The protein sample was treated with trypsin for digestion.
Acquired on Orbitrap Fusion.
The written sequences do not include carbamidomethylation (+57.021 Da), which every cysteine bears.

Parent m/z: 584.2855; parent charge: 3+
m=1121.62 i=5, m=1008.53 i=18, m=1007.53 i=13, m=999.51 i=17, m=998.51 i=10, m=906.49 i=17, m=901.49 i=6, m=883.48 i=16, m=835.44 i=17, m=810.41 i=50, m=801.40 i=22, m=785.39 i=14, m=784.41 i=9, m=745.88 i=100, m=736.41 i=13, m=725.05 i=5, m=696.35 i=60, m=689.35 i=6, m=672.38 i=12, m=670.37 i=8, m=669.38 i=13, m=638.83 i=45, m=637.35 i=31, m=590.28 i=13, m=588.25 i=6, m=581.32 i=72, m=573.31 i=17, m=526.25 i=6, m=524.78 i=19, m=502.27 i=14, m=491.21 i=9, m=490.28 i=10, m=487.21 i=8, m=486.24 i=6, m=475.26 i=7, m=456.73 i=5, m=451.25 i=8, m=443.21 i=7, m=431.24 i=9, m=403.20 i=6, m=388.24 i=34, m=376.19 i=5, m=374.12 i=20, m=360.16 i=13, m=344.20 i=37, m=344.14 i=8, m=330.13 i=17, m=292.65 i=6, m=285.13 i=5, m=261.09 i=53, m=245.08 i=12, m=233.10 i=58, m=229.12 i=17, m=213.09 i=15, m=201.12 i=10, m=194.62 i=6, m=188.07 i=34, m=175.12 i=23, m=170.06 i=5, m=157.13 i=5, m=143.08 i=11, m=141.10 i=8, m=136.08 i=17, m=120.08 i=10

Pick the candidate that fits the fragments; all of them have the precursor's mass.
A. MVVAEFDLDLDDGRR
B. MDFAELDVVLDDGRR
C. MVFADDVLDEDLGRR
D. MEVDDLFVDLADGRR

Best fit: D
Totals of matched b and y ions: 4 for A, 4 for B, 4 for C and 14 for D.

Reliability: almost certain, 99%
Annotation:
  745.88 y13²⁺
  581.32 y10²⁺
  696.35 y12²⁺
  233.10 a2
  261.09 b2
  810.41 y14²⁺
  638.83 y11²⁺
  344.20 y6²⁺
  388.24 y3
  175.12 y1
  801.40 y14-H2O²⁺
  524.78 y9²⁺
  229.12 internal EV
  330.13 internal VDD
  883.48 y8-H2O
  785.39 y7-NH3
  669.38 y6-H2O
  360.16 b3
  201.12 internal EV-CO
  120.08 Imm-F
  491.21 internal DDLF
  784.41 y7-H2O
  670.37 y6-NH3
  451.25 y8²⁺
  344.14 internal EVD
  443.21 internal VDDL
  475.26 internal DLFV
  194.62 y3²⁺
  901.49 y8
  486.24 y4-NH3
  376.19 internal DLF